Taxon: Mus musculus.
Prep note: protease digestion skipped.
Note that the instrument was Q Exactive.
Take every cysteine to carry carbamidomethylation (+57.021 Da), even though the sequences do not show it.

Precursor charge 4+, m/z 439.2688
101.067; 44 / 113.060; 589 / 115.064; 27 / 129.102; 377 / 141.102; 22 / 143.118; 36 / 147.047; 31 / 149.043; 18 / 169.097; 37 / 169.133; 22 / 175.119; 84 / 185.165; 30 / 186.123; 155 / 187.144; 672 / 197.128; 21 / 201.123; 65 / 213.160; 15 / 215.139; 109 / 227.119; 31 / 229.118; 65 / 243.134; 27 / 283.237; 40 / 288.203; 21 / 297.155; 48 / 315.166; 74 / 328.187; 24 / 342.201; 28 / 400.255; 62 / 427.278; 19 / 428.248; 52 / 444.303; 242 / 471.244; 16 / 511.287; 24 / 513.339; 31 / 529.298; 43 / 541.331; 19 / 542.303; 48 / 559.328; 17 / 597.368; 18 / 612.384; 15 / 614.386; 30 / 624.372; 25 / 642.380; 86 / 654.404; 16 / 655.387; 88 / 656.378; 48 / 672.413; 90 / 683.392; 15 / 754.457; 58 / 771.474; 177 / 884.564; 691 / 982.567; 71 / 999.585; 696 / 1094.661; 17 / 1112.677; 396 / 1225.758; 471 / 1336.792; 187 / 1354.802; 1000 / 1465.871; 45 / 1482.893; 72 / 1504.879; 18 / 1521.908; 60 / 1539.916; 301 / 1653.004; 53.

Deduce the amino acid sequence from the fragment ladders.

The precursor sits at m/z 439.2688 with charge 4+, so the neutral mass is 1753.046 Da.

The y series goes from the C-terminus, and its starting value is water plus a proton (19.018):
y1 175.119: +156.101 = R
y2 288.203: +113.084 = L/I
y3 444.303: +156.100 = R
y4 559.328: +115.025 = D
y5 672.413: +113.085 = L/I
y6 771.474: +99.061 = V
y7 884.564: +113.090 = L/I
y8 999.585: +115.021 = D
y9 1112.677: +113.092 = L/I
y10 1225.758: +113.081 = L/I
y11 1354.802: +129.044 = E
y12 1482.893: +128.091 = K
y13 1539.916: +57.023 = G
y14 1653.004: +113.088 = L/I
From the last y ion to the intact peptide (MH+): 101.05 = T

b series | from N-terminus | start H+ (1.007):
b2 215.139: +214.132 = a gap, perhaps L/I + T
b4 400.255: +185.116 = a gap, perhaps G + K
b5 529.298: +129.043 = E
b6 642.380: +113.082 = L/I

The matching sequence is TIGKEIIDLVLDRIR, which has a calculated mass of 1753.046 Da. The masses do not tell L from I, so that choice is not read from the ladders.

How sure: 0.99
Fragment assignments:
175.119  y(1)
288.203  y(2)
444.303  y(3)
559.328  y(4)
672.413  y(5)
771.474  y(6)
884.564  y(7)
999.585  y(8)
1112.677  y(9)
1225.758  y(10)
1354.802  y(11)
1482.893  y(12)
1539.916  y(13)
1653.004  y(14)
215.139  b(2)
400.255  b(4)
529.298  b(5)
642.380  b(6)
427.278  y(3)-NH3
542.303  y(4)-NH3
654.404  y(5)-H2O
655.387  y(5)-NH3
754.457  y(6)-NH3
982.567  y(8)-NH3
1094.661  y(9)-H2O
1336.792  y(11)-H2O
1465.871  y(12)-NH3
1521.908  y(13)-H2O
197.128  b(2)-H2O
511.287  b(5)-H2O
624.372  b(6)-H2O
187.144  a(2)
614.386  a(6)
185.165  int. LV-CO
186.123  int. GK
201.123  int. ID-CO
213.160  int. LV
229.118  int. ID
243.134  int. EI
297.155  int. GKE-H2O
315.166  int. GKE
328.187  int. DLV
342.201  int. IID
428.248  int. IGKE
471.244  int. EIID